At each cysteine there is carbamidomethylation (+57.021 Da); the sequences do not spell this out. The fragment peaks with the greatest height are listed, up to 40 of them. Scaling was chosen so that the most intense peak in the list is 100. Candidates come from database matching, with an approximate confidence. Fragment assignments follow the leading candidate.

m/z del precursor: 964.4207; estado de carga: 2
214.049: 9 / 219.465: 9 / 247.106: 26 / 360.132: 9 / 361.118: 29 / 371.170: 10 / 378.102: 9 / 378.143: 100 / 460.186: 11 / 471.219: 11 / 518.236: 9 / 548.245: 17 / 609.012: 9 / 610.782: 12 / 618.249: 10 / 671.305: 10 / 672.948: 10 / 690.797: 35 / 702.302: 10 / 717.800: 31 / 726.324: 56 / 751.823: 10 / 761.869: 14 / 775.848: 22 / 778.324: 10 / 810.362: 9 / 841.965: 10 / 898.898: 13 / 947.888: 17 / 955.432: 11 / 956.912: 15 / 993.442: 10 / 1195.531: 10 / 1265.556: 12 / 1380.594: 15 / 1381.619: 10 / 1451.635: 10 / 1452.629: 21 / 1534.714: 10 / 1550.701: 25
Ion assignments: 378.14: y3; 726.32: b13++; 690.80: b12++; 717.80: b13-NH3++; 361.12: y3-NH3; 247.11: y2; 1550.70: b14; 775.85: b14++; 548.25: y5; 1380.59: b12; 1265.56: b11; 460.19: y4-NH3; 1451.64: b13; 993.44: b8; 360.13: y3-H2O
Hits:
1. FFEHFGDLSNADAVMNN, high, 90%
PTMs: none
Molecular formula: C85H118N22O28S
Precursor mass error: +3.2 ppm
Intensity explained: 60%
Cleavages seen: 6 of 16
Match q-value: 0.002
Precursor neutral mass: 1926.827 Da
Cleavage: one end was not made by the enzyme

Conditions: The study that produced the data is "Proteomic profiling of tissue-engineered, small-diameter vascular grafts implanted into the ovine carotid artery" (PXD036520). Sample from Ovis aries. The sample was digested using trypsin. Data acquired on timsTOF Pro.